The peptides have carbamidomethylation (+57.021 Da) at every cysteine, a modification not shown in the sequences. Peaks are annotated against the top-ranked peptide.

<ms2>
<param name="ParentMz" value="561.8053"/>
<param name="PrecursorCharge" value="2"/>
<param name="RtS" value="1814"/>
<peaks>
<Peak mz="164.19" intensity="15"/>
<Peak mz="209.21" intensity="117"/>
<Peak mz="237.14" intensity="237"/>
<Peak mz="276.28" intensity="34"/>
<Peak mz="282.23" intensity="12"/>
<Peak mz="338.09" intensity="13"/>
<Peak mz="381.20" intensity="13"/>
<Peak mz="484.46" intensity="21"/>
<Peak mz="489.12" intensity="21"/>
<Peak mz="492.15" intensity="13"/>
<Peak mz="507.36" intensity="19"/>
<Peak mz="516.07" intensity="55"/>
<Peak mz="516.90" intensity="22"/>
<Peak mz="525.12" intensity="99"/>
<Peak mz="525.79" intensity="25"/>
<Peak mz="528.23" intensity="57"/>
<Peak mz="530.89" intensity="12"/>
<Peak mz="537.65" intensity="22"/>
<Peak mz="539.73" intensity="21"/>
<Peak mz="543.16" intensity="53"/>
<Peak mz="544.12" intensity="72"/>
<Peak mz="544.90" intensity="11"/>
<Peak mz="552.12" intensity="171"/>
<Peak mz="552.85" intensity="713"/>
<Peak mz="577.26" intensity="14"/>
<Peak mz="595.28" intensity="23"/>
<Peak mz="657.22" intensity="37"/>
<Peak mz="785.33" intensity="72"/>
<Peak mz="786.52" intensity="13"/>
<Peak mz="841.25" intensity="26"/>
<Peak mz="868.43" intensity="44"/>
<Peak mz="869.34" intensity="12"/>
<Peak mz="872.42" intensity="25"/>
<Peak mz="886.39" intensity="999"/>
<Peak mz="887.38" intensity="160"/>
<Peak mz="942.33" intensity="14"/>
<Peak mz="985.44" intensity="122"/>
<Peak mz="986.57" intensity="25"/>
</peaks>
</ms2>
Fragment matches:
- y3, 381.20
- y4, 528.23
- y5, 657.22
- y6, 785.33
- y7, 886.39
- y8, 985.44
- b2, 237.14
- b3, 338.09
- b5, 595.28
- b7, 841.25
- b8, 942.33
- y7-18, 868.43
- a2, 209.21
- parent-18(2+), 552.85
- y6 isotope, 786.52
- y7 isotope, 887.38
- y8 isotope, 986.57
Top candidate: HVTQEFVTR[Label:13C(6)]
P(correct): 0.99
PTMs: a heavy SILAC label on R9 | Formula: C43[13C]6H77N15O15 | Calculated mass: 1121.5925 Da | Intensity explained: 78% | Species: Mus musculus | Measured neutral mass: 1121.596 Da | Order not shown by the fragments: none

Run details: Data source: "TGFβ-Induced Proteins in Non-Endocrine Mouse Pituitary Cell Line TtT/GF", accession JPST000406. The sample comes from Mus musculus. Experimental condition: strain: TtT/GF; material: cultured cells; silac mix: vehicle (light) and SB431542 TGFβ receptor I inhibitor (heavy); fraction: fraction 12. Peptides were produced with trypsin as the protease. For these measurements the instrument was LTQ Orbitrap. MS2 resolution: low (0.5 m/z tolerance).